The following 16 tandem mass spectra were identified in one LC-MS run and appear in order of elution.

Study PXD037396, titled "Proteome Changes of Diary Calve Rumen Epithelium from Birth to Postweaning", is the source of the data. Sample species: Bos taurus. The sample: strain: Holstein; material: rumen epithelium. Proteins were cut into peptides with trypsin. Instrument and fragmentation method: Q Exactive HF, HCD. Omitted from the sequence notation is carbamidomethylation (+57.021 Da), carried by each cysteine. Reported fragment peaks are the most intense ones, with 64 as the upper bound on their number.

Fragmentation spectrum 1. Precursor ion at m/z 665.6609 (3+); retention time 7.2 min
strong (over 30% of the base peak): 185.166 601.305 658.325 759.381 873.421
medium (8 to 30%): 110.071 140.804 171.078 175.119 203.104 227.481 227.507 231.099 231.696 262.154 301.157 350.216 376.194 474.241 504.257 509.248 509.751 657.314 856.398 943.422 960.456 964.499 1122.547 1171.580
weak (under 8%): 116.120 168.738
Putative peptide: VLHKNEENASNTGPQNSR - 99%
Modifications: none; Calculated monoisotopic mass: 1993.9566 Da; Intensity explained: 81%
Fragment annotation: 110.071 imm. H, 175.119 y1, 185.166 a2, 262.154 y2, 301.157 y5++, 350.216 b3, 376.194 y3, 474.241 b8-NH3++, 504.257 y4, 509.248 internal HKNE, 509.751 b9-NH3++, 601.305 y5, 658.325 y6, 759.381 y7, 856.398 y8-NH3, 873.421 y8, 943.422 y9-NH3, 960.456 y9, 964.499 b8, 1122.547 b10

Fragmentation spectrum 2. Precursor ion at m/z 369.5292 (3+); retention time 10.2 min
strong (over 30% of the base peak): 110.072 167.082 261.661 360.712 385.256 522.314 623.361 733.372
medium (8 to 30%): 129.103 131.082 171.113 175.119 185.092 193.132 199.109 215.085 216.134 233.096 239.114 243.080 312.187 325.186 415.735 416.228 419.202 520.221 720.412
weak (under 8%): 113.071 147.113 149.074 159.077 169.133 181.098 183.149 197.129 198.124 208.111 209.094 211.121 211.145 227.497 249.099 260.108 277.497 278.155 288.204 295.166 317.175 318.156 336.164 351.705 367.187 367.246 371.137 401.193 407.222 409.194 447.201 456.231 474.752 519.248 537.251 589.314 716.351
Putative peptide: GTSKPVQMMK - 90%
Modifications: none; Calculated monoisotopic mass: 1105.5624 Da; Intensity explained: 15%
Fragment annotation: 129.103 y1-H2O, 131.082 a2, 147.113 y1, 159.077 b2, 278.155 y2, 367.187 y6++, 409.194 y3, 474.752 y8++, 520.221 y4-NH3, 537.251 y4, 716.351 y6-NH3, 733.372 y6

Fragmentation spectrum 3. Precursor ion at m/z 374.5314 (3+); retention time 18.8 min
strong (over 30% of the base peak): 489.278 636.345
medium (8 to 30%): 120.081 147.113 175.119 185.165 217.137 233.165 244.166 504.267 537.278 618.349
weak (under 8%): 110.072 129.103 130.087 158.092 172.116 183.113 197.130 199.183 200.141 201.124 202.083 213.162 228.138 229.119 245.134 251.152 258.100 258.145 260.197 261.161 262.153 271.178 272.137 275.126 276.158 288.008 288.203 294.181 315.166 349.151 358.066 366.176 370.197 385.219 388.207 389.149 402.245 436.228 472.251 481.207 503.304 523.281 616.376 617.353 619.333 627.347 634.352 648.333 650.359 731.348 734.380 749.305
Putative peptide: IHHLDDMLK - 90%
Modifications: none; Calculated monoisotopic mass: 1120.5699 Da; Intensity explained: 11%
Fragment annotation: 110.072 imm. H, 129.103 y1-H2O, 130.087 y1-NH3, 147.113 y1, 251.152 b2, 260.197 y2, 366.176 b6++, 370.197 b3-H2O, 388.207 b3, 436.228 y7++, 731.348 b6, 734.380 y6

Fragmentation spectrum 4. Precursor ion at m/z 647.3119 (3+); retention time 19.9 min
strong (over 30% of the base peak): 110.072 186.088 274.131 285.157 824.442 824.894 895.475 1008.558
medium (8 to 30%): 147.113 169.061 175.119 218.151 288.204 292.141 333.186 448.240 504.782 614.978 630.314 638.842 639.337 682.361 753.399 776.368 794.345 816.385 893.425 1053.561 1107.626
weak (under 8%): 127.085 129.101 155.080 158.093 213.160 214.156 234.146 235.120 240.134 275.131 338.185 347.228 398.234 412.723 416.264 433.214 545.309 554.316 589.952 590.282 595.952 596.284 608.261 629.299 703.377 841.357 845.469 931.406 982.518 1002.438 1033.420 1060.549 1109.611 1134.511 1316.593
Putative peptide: GPHPGGFRPSTWSQDASR - 90%
Modifications: none; Calculated monoisotopic mass: 1938.9085 Da; Intensity explained: 34%
Fragment annotation: 110.072 imm. H, 127.085 a2, 155.080 b2, 158.093 y1-NH3, 175.119 y1, 274.131 b3-H2O, 292.141 b3, 333.186 y3, 595.952 y16+++, 596.284 y16+++ M+1, 630.314 b12-H2O++, 776.368 y14++, 816.385 y15-NH3++, 824.894 y15++, 893.425 y16++, 1134.511 y10

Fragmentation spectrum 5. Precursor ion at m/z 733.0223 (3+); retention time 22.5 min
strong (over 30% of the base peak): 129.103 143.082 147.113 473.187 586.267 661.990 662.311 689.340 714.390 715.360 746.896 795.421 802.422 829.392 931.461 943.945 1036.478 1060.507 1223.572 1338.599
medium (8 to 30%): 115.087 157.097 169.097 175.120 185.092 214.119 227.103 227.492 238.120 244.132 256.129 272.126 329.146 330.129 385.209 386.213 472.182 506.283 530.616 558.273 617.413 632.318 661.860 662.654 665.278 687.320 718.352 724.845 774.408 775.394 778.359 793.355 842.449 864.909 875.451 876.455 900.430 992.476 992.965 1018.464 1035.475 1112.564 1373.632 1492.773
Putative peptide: AAAPSAAGQVACDHCLQATAVK - 90%
Modifications: only the fixed ones; Calculated monoisotopic mass: 2196.0416 Da; Intensity explained: 18%
Fragment annotation: 115.087 a2, 129.103 y1-H2O, 143.082 b2, 147.113 y1, 214.119 b3, 687.320 y12++, 829.392 y15++, 864.909 y16++, 900.430 y17++, 943.945 y18++, 992.476 y19++, 1373.632 y12

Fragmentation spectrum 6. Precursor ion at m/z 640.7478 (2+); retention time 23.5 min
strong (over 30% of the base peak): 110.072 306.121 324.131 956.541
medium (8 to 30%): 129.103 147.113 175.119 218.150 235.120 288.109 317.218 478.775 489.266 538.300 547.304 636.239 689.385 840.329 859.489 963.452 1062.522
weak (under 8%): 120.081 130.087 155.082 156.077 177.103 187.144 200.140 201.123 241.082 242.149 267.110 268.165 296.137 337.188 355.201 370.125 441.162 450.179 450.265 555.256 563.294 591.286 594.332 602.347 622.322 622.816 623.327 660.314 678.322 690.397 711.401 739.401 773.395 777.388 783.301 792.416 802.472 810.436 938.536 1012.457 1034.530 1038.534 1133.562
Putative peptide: [Gln->pyro-Glu]-QEEAGFGECDR - 90%
Modifications: cyclisation to pyroglutamate on the N-terminus; Calculated monoisotopic mass: 1279.4775 Da; Intensity explained: 8%
Fragment annotation: 120.081 imm. F, 175.119 y1, 241.082 b2, 370.125 b3, 441.162 b4, 450.179 y3, 636.239 y5, 783.301 y6, 840.329 y7
Looks chimeric with: GEHPGLSIGDVAK, 2+, precursor 640.34. Ions: 147.113 y1, 218.150 y2, 317.218 y3, 324.131 b3, 489.266 y5, 591.286 b6, 602.347 y6, 678.322 b7, 689.385 y7, 802.472 y8, 859.489 y9, 956.541 y10, 963.452 b10, 1062.522 b11, 1133.562 b12

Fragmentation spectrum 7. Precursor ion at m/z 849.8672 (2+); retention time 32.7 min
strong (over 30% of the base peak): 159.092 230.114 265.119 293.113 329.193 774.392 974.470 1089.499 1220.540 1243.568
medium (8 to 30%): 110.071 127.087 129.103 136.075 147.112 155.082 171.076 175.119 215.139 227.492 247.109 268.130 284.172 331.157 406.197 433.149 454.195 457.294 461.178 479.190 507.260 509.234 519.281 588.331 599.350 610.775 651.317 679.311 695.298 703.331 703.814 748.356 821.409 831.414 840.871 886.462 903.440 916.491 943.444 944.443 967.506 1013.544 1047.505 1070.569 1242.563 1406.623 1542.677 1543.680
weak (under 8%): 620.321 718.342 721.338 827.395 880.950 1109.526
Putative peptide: EYWMDAEGEMKPGR - 99%
Modifications: none; Calculated monoisotopic mass: 1697.7178 Da; Intensity explained: 56%
Fragment annotation: 127.087 internal PG-CO, 136.075 imm. Y, 155.082 internal PG, 159.092 imm. W, 175.119 y1, 265.119 a2, 293.113 b2, 329.193 y3, 457.294 y4, 461.178 b3-H2O, 479.190 b3, 588.331 y5, 610.775 y11++, 695.298 y12-NH3++, 703.814 y12++, 774.392 y7, 903.440 y8, 974.470 y9, 1089.499 y10, 1220.540 y11, 1406.623 y12

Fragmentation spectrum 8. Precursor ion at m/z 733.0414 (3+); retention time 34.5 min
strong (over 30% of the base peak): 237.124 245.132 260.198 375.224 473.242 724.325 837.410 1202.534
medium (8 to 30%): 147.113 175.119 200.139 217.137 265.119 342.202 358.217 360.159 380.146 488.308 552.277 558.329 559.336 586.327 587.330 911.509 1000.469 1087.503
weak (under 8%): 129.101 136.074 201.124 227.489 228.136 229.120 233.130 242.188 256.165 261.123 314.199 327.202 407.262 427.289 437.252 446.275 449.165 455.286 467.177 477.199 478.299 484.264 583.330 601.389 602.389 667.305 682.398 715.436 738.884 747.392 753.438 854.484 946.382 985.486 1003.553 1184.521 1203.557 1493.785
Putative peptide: NIPYTDPSGNNLGTAVVTAHR - 90%
Modifications: none; Calculated monoisotopic mass: 2196.0923 Da; Intensity explained: 10%
Fragment annotation: 136.074 imm. Y, 175.119 y1, 200.139 a2, 228.136 b2, 484.264 y4, 583.330 y5, 682.398 y6, 738.884 y15-NH3++, 747.392 y15++, 753.438 y7, 854.484 y8, 911.509 y9, 985.486 y19++, 1493.785 y15

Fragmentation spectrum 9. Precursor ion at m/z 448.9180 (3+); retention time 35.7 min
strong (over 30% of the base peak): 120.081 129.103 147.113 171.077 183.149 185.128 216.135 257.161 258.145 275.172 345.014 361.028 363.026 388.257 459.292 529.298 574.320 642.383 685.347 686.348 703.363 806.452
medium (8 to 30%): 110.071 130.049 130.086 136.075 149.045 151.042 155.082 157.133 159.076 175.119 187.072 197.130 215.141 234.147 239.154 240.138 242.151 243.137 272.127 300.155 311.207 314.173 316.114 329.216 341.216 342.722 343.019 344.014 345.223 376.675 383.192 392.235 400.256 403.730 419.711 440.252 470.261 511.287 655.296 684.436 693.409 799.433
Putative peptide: SKLAELEDALQK - 99%
Modifications: none; Calculated monoisotopic mass: 1343.7296 Da; Intensity explained: 44%
Fragment annotation: 129.103 y1-H2O, 130.086 y1-NH3, 147.113 y1, 216.135 b2, 257.161 y2-H2O, 258.145 y2-NH3, 275.172 y2, 300.155 internal DAL, 311.207 b3-H2O, 314.173 internal LAE, 316.114 internal EDA, 329.216 b3, 388.257 y3, 400.256 b4, 459.292 y4, 511.287 b5-H2O, 529.298 b5, 574.320 y5, 642.383 b6, 685.347 y6-H2O, 703.363 y6

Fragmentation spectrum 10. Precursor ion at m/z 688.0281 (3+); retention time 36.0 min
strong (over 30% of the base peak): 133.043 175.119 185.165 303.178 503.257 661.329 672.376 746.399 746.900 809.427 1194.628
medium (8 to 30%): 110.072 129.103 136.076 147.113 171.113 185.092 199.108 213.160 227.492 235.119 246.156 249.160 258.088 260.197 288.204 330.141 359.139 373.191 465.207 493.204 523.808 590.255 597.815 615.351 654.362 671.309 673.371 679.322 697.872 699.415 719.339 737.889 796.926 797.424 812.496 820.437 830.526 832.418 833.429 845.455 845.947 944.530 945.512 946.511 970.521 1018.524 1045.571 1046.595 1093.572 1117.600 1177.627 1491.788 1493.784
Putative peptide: VICPTPSITGNLHGPTELR - 99%
Modifications: only the fixed ones; Calculated monoisotopic mass: 2061.0677 Da; Intensity explained: 48%
Fragment annotation: 110.072 imm. H, 133.043 imm. C(cam), 175.119 y1, 185.165 a2, 213.160 b2, 288.204 y2, 359.139 internal CPT, 373.191 b3, 597.815 y11++, 615.351 y5, 654.362 y12++, 672.376 y6, 697.872 y13++, 737.889 y14-NH3++, 746.399 y14++, 746.900 y14++ M+1, 796.926 y15++, 797.424 y15++ M+1, 809.427 y7, 845.455 y16++, 1093.572 y10, 1194.628 y11, 1491.788 y14

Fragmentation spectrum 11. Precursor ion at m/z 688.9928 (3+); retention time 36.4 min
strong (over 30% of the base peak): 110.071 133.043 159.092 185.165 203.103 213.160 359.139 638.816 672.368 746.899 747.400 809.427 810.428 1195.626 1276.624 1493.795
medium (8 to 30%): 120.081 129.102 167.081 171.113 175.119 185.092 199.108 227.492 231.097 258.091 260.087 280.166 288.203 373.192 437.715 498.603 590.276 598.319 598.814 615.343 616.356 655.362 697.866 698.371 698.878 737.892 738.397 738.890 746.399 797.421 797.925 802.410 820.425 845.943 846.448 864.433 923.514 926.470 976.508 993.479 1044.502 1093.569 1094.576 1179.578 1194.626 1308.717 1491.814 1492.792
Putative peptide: TEWGSDLPSVESHLENHK - 90%
Modifications: none; Calculated monoisotopic mass: 2063.9548 Da; Intensity explained: 18%
Fragment annotation: 110.071 imm. H, 129.102 y1-H2O, 159.092 imm. W, 203.103 a2, 231.097 b2, 638.816 y11++, 864.433 y7, 993.479 y8, 1179.578 y10, 1276.624 y11
Looks chimeric with: VICPTPSITGNLHGPTELR, 3+, precursor 688.03. Ions: 175.119 y1, 213.160 b2, 288.203 y2, 373.192 b3, 615.343 y5, 672.368 y6, 809.427 y7, 1093.569 y10, 1194.626 y11

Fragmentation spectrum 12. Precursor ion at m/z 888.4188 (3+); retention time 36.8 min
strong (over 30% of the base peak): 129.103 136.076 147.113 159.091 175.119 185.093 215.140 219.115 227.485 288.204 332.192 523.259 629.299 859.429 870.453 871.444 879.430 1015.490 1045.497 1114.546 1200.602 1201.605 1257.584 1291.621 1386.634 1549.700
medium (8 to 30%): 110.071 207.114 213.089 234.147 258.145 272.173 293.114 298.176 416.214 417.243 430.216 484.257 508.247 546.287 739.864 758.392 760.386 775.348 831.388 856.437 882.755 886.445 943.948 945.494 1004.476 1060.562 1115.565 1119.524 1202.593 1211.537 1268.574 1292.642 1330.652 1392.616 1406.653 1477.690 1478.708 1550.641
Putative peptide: KLNECLQEVYEPDWPGRDEASK - 99%
Modifications: only the fixed ones; Calculated monoisotopic mass: 2662.2333 Da; Intensity explained: 48%
Fragment annotation: 129.103 y1-H2O, 136.076 imm. Y, 147.113 y1, 159.091 imm. W, 185.093 internal PD-CO, 213.089 internal PD, 234.147 y2, 293.114 internal YE, 416.214 y4-H2O, 430.216 y8++, 508.247 b8++, 523.259 y9++, 629.299 y11++, 758.392 b6, 775.348 y13++, 859.429 y8, 882.755 precursor-NH3+++, 886.445 b7, 1015.490 b8, 1045.497 y9, 1114.546 b9, 1211.537 y20++, 1257.584 y11, 1386.634 y12, 1406.653 b11, 1549.700 y13

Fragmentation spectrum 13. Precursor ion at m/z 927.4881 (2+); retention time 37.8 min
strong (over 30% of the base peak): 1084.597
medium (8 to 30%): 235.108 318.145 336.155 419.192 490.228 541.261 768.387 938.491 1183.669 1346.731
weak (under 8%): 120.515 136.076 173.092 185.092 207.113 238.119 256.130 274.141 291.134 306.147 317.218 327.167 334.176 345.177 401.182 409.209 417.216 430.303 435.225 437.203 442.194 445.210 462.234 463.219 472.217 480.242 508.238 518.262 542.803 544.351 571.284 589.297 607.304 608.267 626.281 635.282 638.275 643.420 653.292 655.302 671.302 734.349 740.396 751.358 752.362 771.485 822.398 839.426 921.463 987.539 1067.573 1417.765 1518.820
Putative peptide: YATTAYVPSEQVNLAVK - 99%
Modifications: none; Calculated monoisotopic mass: 1852.9571 Da; Intensity explained: 75%
Fragment annotation: 136.076 imm. Y, 173.092 internal AT, 185.092 internal PS, 207.113 a2, 235.108 b2, 256.130 internal ATT-H2O, 274.141 internal ATT, 317.218 y3, 318.145 b3-H2O, 334.176 internal AYV, 336.155 b3, 345.177 internal ATTA, 409.209 a4, 419.192 b4-H2O, 430.303 y4, 435.225 internal TAYV, 437.203 b4, 442.194 internal PSEQ, 480.242 a5, 490.228 b5-H2O, 508.238 b5, 541.261 internal PSEQV, 542.803 y10++, 544.351 y5, 643.420 y6, 653.292 b6-H2O, 655.302 internal PSEQVN, 671.302 b6, 752.362 b7-H2O, 987.539 y9, 1067.573 y10-NH3, 1084.597 y10, 1183.669 y11, 1346.731 y12, 1417.765 y13, 1518.820 y14

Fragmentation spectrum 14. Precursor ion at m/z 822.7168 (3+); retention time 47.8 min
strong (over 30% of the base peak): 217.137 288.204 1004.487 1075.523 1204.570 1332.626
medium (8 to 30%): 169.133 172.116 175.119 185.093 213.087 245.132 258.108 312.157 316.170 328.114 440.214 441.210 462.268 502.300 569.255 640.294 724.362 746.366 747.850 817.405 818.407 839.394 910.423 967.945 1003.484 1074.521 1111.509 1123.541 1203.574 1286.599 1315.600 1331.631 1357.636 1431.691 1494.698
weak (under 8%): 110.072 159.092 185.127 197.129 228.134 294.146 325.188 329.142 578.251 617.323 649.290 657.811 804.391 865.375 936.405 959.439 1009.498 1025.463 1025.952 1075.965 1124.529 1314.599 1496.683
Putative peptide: MIATDPDDIHAYNVADFDSLSR - 99%
Modifications: none; Calculated monoisotopic mass: 2465.1169 Da; Intensity explained: 39%
Fragment annotation: 110.072 imm. H, 175.119 y1, 217.137 a2, 245.132 b2, 316.170 b3, 328.114 internal DPD, 462.268 y4, 649.290 internal PDDIHA, 724.362 y6, 747.850 y13++, 804.391 y14++, 839.394 y7, 910.423 y8, 936.405 b17-H2O++, 959.439 y17-NH3++, 967.945 y17++, 1009.498 y9, 1025.463 y18++, 1111.509 y20++, 1123.541 y10, 1286.599 y11, 1357.636 y12, 1494.698 y13

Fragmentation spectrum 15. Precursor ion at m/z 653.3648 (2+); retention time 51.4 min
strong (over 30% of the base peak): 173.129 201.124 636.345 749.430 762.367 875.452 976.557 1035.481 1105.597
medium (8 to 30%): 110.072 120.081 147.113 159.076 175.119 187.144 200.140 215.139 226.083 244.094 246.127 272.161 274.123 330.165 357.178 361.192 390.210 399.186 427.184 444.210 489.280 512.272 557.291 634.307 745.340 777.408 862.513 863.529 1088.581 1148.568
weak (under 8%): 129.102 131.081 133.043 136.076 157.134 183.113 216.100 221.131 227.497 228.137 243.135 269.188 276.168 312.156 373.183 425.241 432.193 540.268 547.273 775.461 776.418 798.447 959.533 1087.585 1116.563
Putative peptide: SLENLIFVNTR - 99%
Modifications: none; Calculated monoisotopic mass: 1304.7089 Da; Intensity explained: 58%
Fragment annotation: 120.081 imm. F, 173.129 a2, 175.119 y1, 183.113 b2-H2O, 201.124 b2, 215.139 internal LE-CO, 216.100 internal NT, 226.083 internal EN-H2O, 243.135 internal LE, 244.094 internal EN, 276.168 y2, 312.156 b3-H2O, 330.165 b3, 357.178 internal LEN, 373.183 y3-NH3, 390.210 y3, 427.184 b4-NH3, 444.210 b4, 489.280 y4, 540.268 b5-NH3, 557.291 b5, 636.345 y5, 749.430 y6, 862.513 y7, 959.533 y8-NH3, 976.557 y8, 1087.585 y9-H2O, 1088.581 y9-NH3, 1105.597 y9
Looks chimeric with: SAICIQSWWR, 2+, precursor 653.82. Ions: 159.076 b2, 272.161 b3, 432.193 b4, 547.273 y3, 634.307 y4, 762.367 y5, 875.452 y6, 1035.481 y7, 1148.568 y8

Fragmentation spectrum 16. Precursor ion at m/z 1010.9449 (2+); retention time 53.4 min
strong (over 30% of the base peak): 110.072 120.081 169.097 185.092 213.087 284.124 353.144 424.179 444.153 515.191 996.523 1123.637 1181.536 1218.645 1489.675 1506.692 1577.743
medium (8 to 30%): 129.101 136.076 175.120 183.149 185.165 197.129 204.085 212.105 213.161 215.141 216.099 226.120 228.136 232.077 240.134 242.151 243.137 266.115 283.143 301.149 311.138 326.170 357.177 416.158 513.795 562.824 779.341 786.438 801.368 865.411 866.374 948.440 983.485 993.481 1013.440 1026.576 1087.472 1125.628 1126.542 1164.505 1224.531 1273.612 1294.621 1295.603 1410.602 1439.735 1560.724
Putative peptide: DPACAPDLPAFSHGGFFTN - 99%
Modifications: only the fixed ones; Calculated monoisotopic mass: 2019.8785 Da; Intensity explained: 49%
Fragment annotation: 110.072 imm. H, 120.081 imm. F, 169.097 internal PA, 185.092 a2, 213.087 b2, 216.099 y2-H2O, 232.077 internal AC, 266.115 b3-H2O, 284.124 b3, 326.170 internal PDL, 416.158 a4, 444.153 b4, 515.191 b5, 779.341 y7, 866.374 y8, 1013.440 y9, 1164.505 y11-NH3, 1181.536 y11, 1224.531 b12-H2O, 1294.621 y12, 1489.675 y14-NH3, 1506.692 y14, 1560.724 y15-NH3, 1577.743 y15